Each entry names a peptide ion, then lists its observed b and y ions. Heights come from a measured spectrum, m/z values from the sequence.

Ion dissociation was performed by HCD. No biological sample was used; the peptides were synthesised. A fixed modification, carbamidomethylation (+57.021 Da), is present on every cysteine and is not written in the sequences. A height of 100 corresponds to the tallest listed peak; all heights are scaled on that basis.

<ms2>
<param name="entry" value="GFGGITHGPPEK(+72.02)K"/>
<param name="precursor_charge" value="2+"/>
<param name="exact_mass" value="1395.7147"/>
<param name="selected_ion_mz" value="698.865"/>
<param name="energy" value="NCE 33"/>
<mass_to_charge>147.113 205.097 262.119 319.140 347.229 432.224 432.732 476.271 483.256 533.272 539.798 568.309 573.324 596.820 670.331 670.377 727.398 824.405 864.457 965.505 1050.500 1078.589 1135.611 1192.632 1250.616</mass_to_charge>
<intensity>31.8 13.4 10.5 26.5 77.8 4.8 18.7 4.6 15.5 5.0 3.7 8.2 22.2 33.8 13.8 75.8 100.0 7.7 55.3 59.8 40.3 7.4 6.6 30.5 25.3</intensity>
<annotation>"y1" "b2" "b3" "b4" "y2" "b5" "y7++" "y3" "y8++" "b6" "y9++" "y10++" "y4" "y11++" "b7" "y5" "y6" "b9" "y7" "y8" "b11" "y9" "y10" "y11" "b12"</annotation>
</ms2>

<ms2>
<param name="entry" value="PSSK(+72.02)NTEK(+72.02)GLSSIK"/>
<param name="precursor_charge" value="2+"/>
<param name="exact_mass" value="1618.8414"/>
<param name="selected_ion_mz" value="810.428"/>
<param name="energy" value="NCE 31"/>
<mass_to_charge>147.113 185.092 260.197 272.124 347.229 434.261 537.259 547.345 586.283 604.366 637.317 674.870 687.331 718.386 737.375 804.483 816.373 933.525 1016.490 1034.573 1073.511 1148.616 1273.627 1348.732 1360.659 1435.764</mass_to_charge>
<intensity>100.0 69.4 29.7 17.1 59.7 98.6 18.3 10.3 34.7 43.5 9.5 10.7 6.3 23.6 14.0 46.3 8.3 45.3 1.7 29.0 8.5 77.1 2.3 26.7 3.7 34.1</intensity>
<annotation>"y1" "b2" "y2" "b3" "y3" "y4" "b9++" "y5" "b5" "y6" "b11++" "y11++" "b6" "y12++" "b13++" "y7" "b7" "y8" "b8" "y9" "b9" "y10" "b11" "y11" "b12" "y12"</annotation>
</ms2>

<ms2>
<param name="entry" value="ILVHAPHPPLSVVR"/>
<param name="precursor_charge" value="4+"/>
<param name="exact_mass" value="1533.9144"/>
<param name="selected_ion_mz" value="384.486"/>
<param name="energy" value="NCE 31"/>
<mass_to_charge>175.119 227.175 230.648 274.187 326.244 335.716 373.256 384.242 384.729 403.900 421.252 433.256 436.923 452.772 454.275 460.288 463.303 474.617 481.782 534.340 536.817 538.324 573.372 581.840 605.346 631.393 670.425 767.477 768.452 1001.589</mass_to_charge>
<intensity>11.8 1.8 0.1 8.4 0.2 4.2 3.8 100.0 22.3 3.5 1.0 3.0 1.0 1.2 0.5 8.9 0.9 0.4 0.5 0.3 0.5 0.3 1.1 0.7 2.0 0.4 4.8 1.1 3.5 1.3</intensity>
<annotation>"y1" "b2" "y4++" "y2" "b3" "y6++" "y3" "y7++" "b7++" "y11+++" "b12+++" "b8++" "y12+++" "y8++" "b13+++" "y4" "b4" "y13+++" "b9++" "b5" "y10++" "b10++" "y5" "b11++" "y11++" "b6" "y6" "y7" "b7" "y9"</annotation>
</ms2>

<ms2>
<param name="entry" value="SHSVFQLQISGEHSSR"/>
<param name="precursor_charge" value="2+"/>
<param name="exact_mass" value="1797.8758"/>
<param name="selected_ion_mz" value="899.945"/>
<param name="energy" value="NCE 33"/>
<mass_to_charge>175.119 225.098 312.130 349.183 411.199 486.242 558.267 672.306 686.326 759.338 799.410 856.429 872.422 927.468 1000.481 1040.552 1113.565 1241.623 1388.692 1487.760 1574.792</mass_to_charge>
<intensity>35.0 100.0 48.2 7.0 18.8 13.9 16.1 10.7 12.0 48.7 15.0 11.6 38.4 7.9 48.7 8.6 51.6 34.6 75.0 31.6 62.5</intensity>
<annotation>"y1" "b2" "b3" "y3" "b4" "y4" "b5" "y6" "b6" "y7" "b7" "y15++" "y8" "b8" "y9" "b9" "y10" "y11" "y12" "y13" "y14"</annotation>
</ms2>

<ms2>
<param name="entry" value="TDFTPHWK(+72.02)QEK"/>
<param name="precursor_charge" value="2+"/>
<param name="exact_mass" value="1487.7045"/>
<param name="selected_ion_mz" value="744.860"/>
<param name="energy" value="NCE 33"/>
<mass_to_charge>147.113 217.082 276.155 364.150 404.214 464.238 465.198 512.764 563.288 604.330 636.822 694.336 699.310 790.409 885.389 927.468 1024.521 1085.505 1125.569 1213.564 1272.637 1342.606</mass_to_charge>
<intensity>19.0 44.9 6.4 30.2 7.8 29.6 9.7 47.6 5.6 28.7 4.6 3.0 5.8 44.0 2.5 22.4 100.0 3.4 10.7 3.4 4.5 2.2</intensity>
<annotation>"y1" "b2" "y2" "b3" "y3" "y6++" "b4" "y7++" "y8++" "y4" "y9++" "y10++" "b6" "y5" "b7" "y6" "y7" "b8" "y8" "b9" "y9" "b10"</annotation>
</ms2>

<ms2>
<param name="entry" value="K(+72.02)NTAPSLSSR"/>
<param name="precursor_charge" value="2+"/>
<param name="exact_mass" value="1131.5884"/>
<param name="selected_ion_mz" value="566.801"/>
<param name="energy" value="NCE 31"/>
<mass_to_charge>175.119 262.151 315.166 323.680 336.172 349.183 359.198 416.214 462.267 487.251 549.299 584.304 646.352 671.336 717.389 818.437 932.480</mass_to_charge>
<intensity>27.4 4.9 66.0 13.6 2.5 9.9 3.9 41.5 6.1 9.9 7.9 1.0 100.0 0.3 23.7 35.1 12.7</intensity>
<annotation>"y1" "y2" "b2" "y6++" "b6++" "y3" "y7++" "b3" "y4" "b4" "y5" "b5" "y6" "b6" "y7" "y8" "y9"</annotation>
</ms2>

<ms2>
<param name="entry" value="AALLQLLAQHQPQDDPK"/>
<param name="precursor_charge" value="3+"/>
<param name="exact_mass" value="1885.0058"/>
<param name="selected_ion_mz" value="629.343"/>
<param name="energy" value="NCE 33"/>
<mass_to_charge>143.081 147.113 244.166 256.166 359.193 369.250 474.219 482.728 497.308 582.276 638.818 695.360 699.331 759.389 815.931 827.389 964.448 1092.507 1163.544 1276.628 1389.712</mass_to_charge>
<intensity>12.9 14.3 100.0 43.8 3.9 5.9 2.5 4.3 2.3 3.3 7.6 10.5 28.7 6.2 12.0 6.4 8.6 3.9 7.0 3.8 2.8</intensity>
<annotation>"b2" "y1" "y2" "b3" "y3" "b4" "y4" "y8++" "b5" "y10++" "y11++" "y12++" "y6" "y13++" "y14++" "y7" "y8" "y9" "y10" "y11" "y12"</annotation>
</ms2>

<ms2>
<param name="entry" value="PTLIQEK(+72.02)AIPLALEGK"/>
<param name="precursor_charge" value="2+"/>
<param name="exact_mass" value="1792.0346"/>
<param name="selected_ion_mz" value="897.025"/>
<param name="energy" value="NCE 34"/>
<mass_to_charge>147.113 199.108 204.134 312.192 333.177 425.276 446.261 517.298 553.334 582.337 630.382 682.377 727.435 840.519 882.493 911.556 953.530 1066.614 1111.672 1240.715 1368.773 1481.857</mass_to_charge>
<intensity>10.8 26.2 19.9 43.3 16.3 13.9 18.6 15.5 9.3 1.5 3.0 9.5 100.0 13.3 4.3 17.1 12.4 7.5 12.3 12.9 10.9 5.6</intensity>
<annotation>"y1" "b2" "y2" "b3" "y3" "b4" "y4" "y5" "b5" "b10++" "y6" "b6" "y7" "y8" "b7" "y9" "b8" "b9" "y10" "y11" "y12" "y13"</annotation>
</ms2>